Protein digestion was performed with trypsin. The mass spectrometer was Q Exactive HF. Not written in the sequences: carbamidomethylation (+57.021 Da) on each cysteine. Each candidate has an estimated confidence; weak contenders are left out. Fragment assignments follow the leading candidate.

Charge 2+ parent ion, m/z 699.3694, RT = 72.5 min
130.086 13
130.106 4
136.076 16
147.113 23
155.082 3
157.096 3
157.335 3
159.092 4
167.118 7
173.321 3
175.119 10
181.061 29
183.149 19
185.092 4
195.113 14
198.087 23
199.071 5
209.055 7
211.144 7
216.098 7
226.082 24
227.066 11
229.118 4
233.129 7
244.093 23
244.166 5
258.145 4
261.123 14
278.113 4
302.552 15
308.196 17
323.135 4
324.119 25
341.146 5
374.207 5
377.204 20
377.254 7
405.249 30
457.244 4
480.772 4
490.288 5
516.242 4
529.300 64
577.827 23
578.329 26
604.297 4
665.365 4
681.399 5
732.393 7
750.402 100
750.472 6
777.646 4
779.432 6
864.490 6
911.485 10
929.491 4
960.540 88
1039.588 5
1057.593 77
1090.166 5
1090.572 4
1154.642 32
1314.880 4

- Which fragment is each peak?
  * 147.113 = y1
* 377.204 = y3
* 490.288 = y4
* 750.402 = y6
* 960.540 = y8
* 480.772 = y8^2+
* 1057.593 = y9
* 529.300 = y9^2+
* 1154.642 = y10
* 577.827 = y10^2+
* 244.093 = b2
* 341.146 = b3
* 130.086 = y1-NH3
* 258.145 = y2-H2O
* 732.393 = y6-H2O
* 1039.588 = y9-H2O
* 226.082 = b2-H2O
* 227.066 = b2-NH3
* 323.135 = b3-H2O
* 324.119 = b3-NH3
* 216.098 = a2
* 167.118 = internal PP-CO
* 183.149 = internal PL-CO
* 195.113 = internal PP
* 211.144 = internal PL
* 233.129 = internal PY-CO
* 261.123 = internal PY
* 308.196 = internal PPL
* 374.207 = internal LPY
* 405.249 = internal PPPL
* 604.297 = internal PYLTE
* 665.365 = internal PPPLPY
* 681.399 = internal PPLPYL
* 136.076 = imm(Y)
* 578.329 = y10^2+ isotope

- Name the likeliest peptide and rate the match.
  QDPPPLPYLTEK (firm, 99%)

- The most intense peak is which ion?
  The peak at m/z 750.402 belongs to y6, i.e. the last 6 residues (PYLTEK), charge 1+.

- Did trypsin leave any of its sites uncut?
  No missed cleavages.